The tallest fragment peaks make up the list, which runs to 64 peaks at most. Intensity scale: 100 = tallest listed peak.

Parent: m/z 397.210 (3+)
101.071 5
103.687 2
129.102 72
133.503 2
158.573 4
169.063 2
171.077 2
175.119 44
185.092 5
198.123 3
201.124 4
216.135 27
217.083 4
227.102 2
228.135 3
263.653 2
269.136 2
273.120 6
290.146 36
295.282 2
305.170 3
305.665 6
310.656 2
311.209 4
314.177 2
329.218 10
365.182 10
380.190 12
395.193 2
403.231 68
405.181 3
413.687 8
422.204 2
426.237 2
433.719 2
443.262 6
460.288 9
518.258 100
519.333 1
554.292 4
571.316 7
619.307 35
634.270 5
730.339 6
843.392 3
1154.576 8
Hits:
1) SKINQTDIDR (confidence 0.98)
Modified residues: none
Formula: C48H84N16O19
Share of listed intensity explained: 70%
Bond coverage: 8 of 9
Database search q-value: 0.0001
Species: Escherichia coli
Residues whose order the peaks leave open: S1-K2
Peak identities: 101.071 is Q immonium, 175.119 is y1, 198.123 is b2-H2O, 216.135 is b2, 217.083 is internal TD, 228.135 is internal IN, 273.120 is y2-NH3, 290.146 is y2, 311.209 is b3-H2O, 329.218 is b3, 365.182 is y6-H2O++, 403.231 is y3, 422.204 is y7-H2O++, 426.237 is b4-NH3, 443.262 is b4, 518.258 is y4, 554.292 is b5-NH3, 571.316 is b5, 619.307 is y5, 730.339 is y6-NH3, 843.392 is y7-H2O

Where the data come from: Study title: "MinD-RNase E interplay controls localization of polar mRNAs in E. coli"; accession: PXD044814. Sampled organism(s): Escherichia coli. The protease here was trypsin. Data acquired on Q Exactive Plus. Processing: isotope clusters collapsed and converted to charge 1; other peaks left as measured.